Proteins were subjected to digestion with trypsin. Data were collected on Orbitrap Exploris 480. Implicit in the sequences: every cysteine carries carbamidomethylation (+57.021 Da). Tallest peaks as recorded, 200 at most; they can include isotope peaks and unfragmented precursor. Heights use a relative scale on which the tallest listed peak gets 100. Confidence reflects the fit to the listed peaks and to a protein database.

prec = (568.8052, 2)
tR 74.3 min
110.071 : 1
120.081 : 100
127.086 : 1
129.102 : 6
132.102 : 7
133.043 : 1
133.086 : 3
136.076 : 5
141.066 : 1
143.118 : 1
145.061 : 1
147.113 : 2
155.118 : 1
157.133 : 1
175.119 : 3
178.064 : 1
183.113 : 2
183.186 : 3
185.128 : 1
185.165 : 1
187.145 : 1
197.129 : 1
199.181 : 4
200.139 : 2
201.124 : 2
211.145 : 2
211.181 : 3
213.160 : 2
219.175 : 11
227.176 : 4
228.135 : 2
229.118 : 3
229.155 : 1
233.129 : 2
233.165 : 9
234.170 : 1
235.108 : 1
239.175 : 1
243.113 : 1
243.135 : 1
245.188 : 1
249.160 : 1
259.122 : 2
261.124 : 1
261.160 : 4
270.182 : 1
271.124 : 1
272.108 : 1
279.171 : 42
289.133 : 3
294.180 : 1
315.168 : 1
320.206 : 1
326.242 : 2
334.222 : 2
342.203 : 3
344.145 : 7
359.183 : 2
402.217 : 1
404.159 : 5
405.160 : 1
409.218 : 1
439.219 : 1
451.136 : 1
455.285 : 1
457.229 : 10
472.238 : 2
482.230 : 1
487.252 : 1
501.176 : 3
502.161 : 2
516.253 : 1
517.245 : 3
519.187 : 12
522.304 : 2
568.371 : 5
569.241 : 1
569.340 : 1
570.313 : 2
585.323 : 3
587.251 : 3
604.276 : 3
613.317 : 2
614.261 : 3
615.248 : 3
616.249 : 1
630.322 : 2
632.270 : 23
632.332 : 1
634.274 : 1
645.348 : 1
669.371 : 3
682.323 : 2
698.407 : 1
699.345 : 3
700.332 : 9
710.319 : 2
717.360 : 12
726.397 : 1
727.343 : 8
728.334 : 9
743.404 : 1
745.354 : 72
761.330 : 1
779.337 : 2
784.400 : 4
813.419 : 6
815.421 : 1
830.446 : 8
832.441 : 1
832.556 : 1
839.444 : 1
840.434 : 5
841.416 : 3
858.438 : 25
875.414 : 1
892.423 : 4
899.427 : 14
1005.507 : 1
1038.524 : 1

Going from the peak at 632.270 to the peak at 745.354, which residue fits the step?
The difference is 113.084, which corresponds to leucine or isoleucine (L/I), residue mass 113.084.

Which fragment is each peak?
y1 132.102
y2 279.171
b2 289.133
b3 404.159
b4 519.187
b5 632.270
b6 745.354
b7 858.438
b8 1005.507
y2-H2O 261.160
b2-H2O 271.124
b2-NH3 272.108
b4-H2O 501.176
b4-NH3 502.161
b5-H2O 614.261
b5-NH3 615.248
b6-H2O 727.343
b6-NH3 728.334
b7-H2O 840.434
b7-NH3 841.416
a1 133.043
a5 604.276
a6 717.360
a7 830.446
internal LL-CO 199.181
internal DL-CO 201.124
internal LL 227.176
internal DL 229.118
internal DLL 342.203
internal DDL 344.145
internal DLLI 455.285
internal DDLL 457.229
internal KDDL 472.238
imm. F 120.081
b3 13C 405.160
b5-NH3 13C 616.249

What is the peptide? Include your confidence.
  CKDDLLIFL - 0.99

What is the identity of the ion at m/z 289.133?
m/z 289.133 corresponds to b2, i.e. the first 2 residues (CK), charge 1+.

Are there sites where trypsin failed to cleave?
The enzyme failed to cut after K2, giving a count of 1.

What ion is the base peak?
m/z 120.081 = imm. F; the immonium ion of phenylalanine.